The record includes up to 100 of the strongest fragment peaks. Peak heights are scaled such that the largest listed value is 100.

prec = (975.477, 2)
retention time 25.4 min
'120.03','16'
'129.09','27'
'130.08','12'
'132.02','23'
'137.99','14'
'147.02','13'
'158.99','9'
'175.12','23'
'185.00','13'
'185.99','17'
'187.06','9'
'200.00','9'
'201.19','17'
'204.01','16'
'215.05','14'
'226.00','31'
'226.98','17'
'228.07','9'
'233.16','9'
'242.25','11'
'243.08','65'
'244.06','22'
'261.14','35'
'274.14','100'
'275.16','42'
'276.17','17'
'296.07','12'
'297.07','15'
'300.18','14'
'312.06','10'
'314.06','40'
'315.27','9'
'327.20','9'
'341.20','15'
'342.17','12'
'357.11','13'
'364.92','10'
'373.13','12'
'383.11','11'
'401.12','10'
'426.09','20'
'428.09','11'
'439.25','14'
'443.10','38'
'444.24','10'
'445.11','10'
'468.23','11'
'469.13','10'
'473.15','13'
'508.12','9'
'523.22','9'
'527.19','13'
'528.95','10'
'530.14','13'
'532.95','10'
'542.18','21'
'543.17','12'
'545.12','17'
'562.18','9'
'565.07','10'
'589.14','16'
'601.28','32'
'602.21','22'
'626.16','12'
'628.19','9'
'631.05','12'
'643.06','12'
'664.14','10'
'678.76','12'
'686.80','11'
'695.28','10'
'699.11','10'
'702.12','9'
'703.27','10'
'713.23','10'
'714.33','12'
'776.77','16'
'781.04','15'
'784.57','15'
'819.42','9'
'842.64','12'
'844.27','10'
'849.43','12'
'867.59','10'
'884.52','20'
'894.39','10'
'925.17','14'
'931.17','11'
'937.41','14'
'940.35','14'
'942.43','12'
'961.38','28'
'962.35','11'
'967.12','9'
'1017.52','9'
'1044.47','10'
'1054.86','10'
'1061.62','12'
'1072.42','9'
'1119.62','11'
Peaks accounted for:
147.02 → y1
215.05 → a2
226.00 → b2-NH3
243.08 → b2
261.14 → y2
296.07 → b3-H2O
297.07 → b3-NH3
314.06 → b3
426.09 → b4-NH3
443.10 → b4
444.24 → b4 iso1
473.15 → y4
542.18 → b5
601.28 → y6
626.16 → b6-NH3
713.23 → b7-NH3
714.33 → y7
961.38 → y9 or a9
Candidates, best first: {"NQAEVTSC[Carbamidomethyl]VSC[Carbamidomethyl]LGALVNK": "almost certain, 99%"}
Mods: carbamidomethylation on C8 and carbamidomethylation on C11
Formula: C79H136N24O29S2
Monoisotopic mass: 1948.9346 Da
Explained intensity: 27%
Bonds covered: 9 of 17
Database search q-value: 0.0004
Measured neutral mass: 1948.939 Da

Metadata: The study covers Drosophila melanogaster and Homo sapiens. Protein digestion was performed with trypsin. Instrument: Orbitrap Fusion. Low-resolution MS/MS; allow 0.5 m/z on fragment masses.